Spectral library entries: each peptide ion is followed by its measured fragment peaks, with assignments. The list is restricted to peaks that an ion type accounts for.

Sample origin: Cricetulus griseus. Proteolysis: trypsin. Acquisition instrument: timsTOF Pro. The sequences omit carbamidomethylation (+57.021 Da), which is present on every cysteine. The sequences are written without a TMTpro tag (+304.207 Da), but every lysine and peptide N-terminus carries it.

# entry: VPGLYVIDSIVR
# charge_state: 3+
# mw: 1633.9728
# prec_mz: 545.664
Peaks
- 136.076 [999] "imm(Y)"
- 175.116 [115] "y1"
- 201.124 [65] "int. SI"
- 203.064 [18] "int. DS"
- 257.160 [434] "y2-NH3"
- 316.151 [20] "int. IDS"
- 376.289 [58] "a1"
- 404.280 [207] "b1"
- 474.302 [164] "y4"
- 558.356 [166] "b3"
- 589.331 [146] "y5"
- 671.437 [151] "b4"
- 685.389 [19] "y6-NH3"
- 702.411 [195] "y6"
- 801.480 [79] "y7"
- 834.500 [31] "b5"
- 964.543 [24] "y8"
Confidence: 99%

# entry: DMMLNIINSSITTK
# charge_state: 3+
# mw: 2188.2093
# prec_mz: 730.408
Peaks
- 451.319 [111] "y1"
- 551.279 [91] "b2"
- 552.367 [267] "y2"
- 653.414 [811] "y3"
- 682.321 [537] "b3"
- 766.495 [234] "y4"
- 767.409 [52] "a4"
- 795.408 [531] "b4"
- 909.447 [999] "b5"
- 940.564 [67] "y6"
- 1022.538 [400] "b6"
- 1036.596 [44] "y7-H2O"
- 1054.613 [61] "y7"
- 1135.617 [130] "b7"
- 1336.688 [55] "b9"
Confidence: 99%

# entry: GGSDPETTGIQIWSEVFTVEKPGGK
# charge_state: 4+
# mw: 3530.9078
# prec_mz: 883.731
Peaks
- 120.083 [211] "imm(F)"
- 159.092 [888] "imm(W)"
- 565.354 [125] "y3"
- 621.314 [569] "b4"
- 661.920 [122] "y7++"
- 662.414 [993] "y4"
- 762.469 [121] "int. TVEK"
- 835.507 [424] "y10++"
- 847.402 [158] "b6"
- 930.452 [103] "b7-H2O"
- 948.470 [284] "b7"
- 1049.506 [139] "b8"
- 1088.516 [627] "b9-H2O"
- 1093.122 [149] "y14++"
- 1094.710 [111] "y5"
- 1106.523 [455] "b9"
- 1219.619 [444] "b10"
- 1223.762 [311] "y6"
- 1347.683 [188] "b11"
- 1423.879 [338] "y8"
- 1570.944 [999] "y9"
- 1646.828 [239] "b13"
- 1868.078 [124] "y12-H2O"
- 1886.092 [422] "y12"
Confidence: 99%